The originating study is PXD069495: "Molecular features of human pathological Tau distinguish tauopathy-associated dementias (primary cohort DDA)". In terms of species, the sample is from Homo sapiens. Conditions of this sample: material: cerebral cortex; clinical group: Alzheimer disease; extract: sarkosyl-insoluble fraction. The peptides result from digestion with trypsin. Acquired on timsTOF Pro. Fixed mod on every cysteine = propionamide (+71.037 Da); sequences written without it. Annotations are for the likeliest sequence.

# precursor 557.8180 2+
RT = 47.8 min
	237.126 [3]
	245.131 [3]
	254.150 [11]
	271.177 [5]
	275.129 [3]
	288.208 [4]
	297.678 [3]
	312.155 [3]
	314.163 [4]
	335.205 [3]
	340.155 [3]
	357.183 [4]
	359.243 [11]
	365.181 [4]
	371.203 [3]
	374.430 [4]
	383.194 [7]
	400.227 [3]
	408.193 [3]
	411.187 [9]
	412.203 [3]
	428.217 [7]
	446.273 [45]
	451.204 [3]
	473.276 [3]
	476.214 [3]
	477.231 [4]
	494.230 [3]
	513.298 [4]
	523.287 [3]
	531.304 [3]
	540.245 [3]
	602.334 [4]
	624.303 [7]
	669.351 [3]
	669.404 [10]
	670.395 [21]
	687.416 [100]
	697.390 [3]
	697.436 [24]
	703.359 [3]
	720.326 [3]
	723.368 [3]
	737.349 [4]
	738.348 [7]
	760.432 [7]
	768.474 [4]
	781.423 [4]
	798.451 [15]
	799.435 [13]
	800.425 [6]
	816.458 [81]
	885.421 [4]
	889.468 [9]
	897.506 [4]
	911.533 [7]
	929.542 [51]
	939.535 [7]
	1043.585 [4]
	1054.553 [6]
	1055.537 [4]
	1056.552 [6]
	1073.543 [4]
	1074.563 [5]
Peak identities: y6 (687.42), y7 (816.46), y8 (929.54), y4 (446.27), y6-NH3 (670.40), y7-H2O (798.45), y7-NH3 (799.44), y3 (359.24), y6-H2O (669.40), b4-NH3 (411.19), y8-H2O (911.53), b4 (428.22), a3 (271.18), y9-H2O(2+) (513.30), y9 (1043.59), y6-H2O(2+) (335.21), b6 (669.35)
Leading candidate: ANLEQLSAIR - confident, 99%
Calculated mass: 1113.6142 Da
Precursor error: +6.5 ppm
Intensity explained: 64%
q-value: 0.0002
Protein match: Spectrin beta chain, non-erythrocytic 1 (SPTBN1, Q01082)
Taxon: Homo sapiens
Observed mass: 1113.621 Da
Specificity: one end was not made by the enzyme
Residues the ladder does not order: Q5-L6, A8-R10